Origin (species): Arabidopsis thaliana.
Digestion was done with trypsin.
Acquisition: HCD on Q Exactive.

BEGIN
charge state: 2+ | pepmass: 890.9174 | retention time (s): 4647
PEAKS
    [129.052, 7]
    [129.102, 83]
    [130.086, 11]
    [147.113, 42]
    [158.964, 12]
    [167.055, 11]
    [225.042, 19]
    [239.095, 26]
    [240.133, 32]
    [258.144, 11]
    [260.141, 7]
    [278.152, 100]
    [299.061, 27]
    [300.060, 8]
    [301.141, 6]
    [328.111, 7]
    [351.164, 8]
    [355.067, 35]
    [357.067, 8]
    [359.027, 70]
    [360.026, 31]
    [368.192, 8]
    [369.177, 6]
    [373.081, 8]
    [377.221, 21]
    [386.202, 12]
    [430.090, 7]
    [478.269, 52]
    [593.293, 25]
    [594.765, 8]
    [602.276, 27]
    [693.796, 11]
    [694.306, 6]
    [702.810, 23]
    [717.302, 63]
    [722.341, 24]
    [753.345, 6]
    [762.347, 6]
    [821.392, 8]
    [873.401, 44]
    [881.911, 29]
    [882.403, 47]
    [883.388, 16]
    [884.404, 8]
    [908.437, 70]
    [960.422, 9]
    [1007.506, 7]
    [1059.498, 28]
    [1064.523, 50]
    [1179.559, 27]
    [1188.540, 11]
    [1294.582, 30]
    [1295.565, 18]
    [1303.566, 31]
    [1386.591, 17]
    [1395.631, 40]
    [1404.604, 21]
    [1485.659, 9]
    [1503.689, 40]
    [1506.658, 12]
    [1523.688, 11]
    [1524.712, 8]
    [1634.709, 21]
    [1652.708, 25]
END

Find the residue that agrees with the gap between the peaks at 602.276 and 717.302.
For a gap of 115.026, the match is aspartate (D), with residue mass 115.027.

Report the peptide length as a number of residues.
Peptide length = 16 residues.

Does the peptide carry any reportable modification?
Nope.

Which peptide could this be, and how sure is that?
KEQTDDGVSVEDTVMK
Confidence: 0.99
Competing matches: nothing close

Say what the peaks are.
y1 147.11 | y2 278.15 | y3 377.22 | y4 478.27 | y5 593.29 | y6 722.34 | y8 908.44 | y9 1007.51 | y10 1064.52 | y11 1179.56 | y12 1294.58 | y13 1395.63 | y14 1523.69 | y14++ 762.35 | y15 1652.71 | b2 258.14 | b3 386.20 | b5 602.28 | b6 717.30 | b8 873.40 | b9 960.42 | b10 1059.50 | b11 1188.54 | b11++ 594.77 | b12 1303.57 | b13 1404.60 | b13++ 702.81 | b14 1503.69 | b15 1634.71 | y1-H2O 129.10 | y1-NH3 130.09 | y2-H2O 260.14 | y14-NH3 1506.66 | y14-H2O++ 753.35 | b2-H2O 240.13 | b3-H2O 368.19 | b3-NH3 369.18 | b13-H2O 1386.59 | b13-H2O++ 693.80 | b13-NH3++ 694.31 | b14-H2O 1485.66 | prec-H2O++ 881.91 | prec-NH3++ 882.40